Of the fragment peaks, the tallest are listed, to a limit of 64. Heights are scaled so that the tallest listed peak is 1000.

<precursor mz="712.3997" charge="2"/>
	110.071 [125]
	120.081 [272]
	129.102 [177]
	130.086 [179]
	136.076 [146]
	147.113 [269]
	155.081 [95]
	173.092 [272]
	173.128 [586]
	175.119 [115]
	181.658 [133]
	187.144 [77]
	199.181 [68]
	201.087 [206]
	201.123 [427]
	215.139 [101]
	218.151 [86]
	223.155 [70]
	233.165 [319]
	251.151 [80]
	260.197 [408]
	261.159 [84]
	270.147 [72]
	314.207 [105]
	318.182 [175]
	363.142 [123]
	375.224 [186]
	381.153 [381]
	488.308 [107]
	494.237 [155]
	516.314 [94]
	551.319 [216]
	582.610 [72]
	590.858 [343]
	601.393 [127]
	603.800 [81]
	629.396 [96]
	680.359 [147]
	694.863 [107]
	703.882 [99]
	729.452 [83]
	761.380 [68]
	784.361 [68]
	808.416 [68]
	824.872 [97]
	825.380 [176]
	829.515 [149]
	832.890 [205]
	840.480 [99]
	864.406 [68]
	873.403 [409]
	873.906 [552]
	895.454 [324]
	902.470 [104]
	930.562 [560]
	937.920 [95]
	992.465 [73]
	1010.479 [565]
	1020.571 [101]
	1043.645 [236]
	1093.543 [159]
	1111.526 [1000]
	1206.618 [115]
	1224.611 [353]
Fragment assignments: y1 +K 147.11 | y2 +A 218.15 | y5 +GQL 516.31 | y6 +L 629.40 | y8 +SL 829.52 | y9 +T 930.56 | y10 +I 1043.65 | y11(2+) +H 590.86 | b3 +NEH 381.15 | b4 +I 494.24 | y1-H2O 129.10 | y1-NH3 130.09 | y2-NH3 201.12 | y3-NH3 314.21 | b3-H2O 363.14 | parent-NH3(2+) 703.88 | immonium H 110.07
Possible peptides: {"NEHITSLLGQLAK": 0.99}
Modified residues: none
Molecular formula: C62H106N18O20
Monoisotopic mass: 1422.7831 Da
Mass error: +1.2 ppm
Matched intensity: 28%
Cleavages seen: 8 of 12
Source protein: Probable nicotinate-nucleotide adenylyltransferase (nadD, P9WJJ5)
Residues: 136-148
Stretches of unproven order: N1-E2, S6-L7, G9-L11
Further peaks fit a co-eluting peptide: SLLTDSQESFGLK/2 at m/z 712.87, with y2 260.20 | y5 551.32 | y6 680.36 | y7 808.42 | y8 895.45 | y9 1010.48 | y10 1111.53 | y11 1224.61

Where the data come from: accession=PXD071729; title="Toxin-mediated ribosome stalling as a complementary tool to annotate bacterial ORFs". Organism(s): Mycobacterium tuberculosis H37Rv. Proteolysis: trypsin. Instrument used: Orbitrap Eclipse.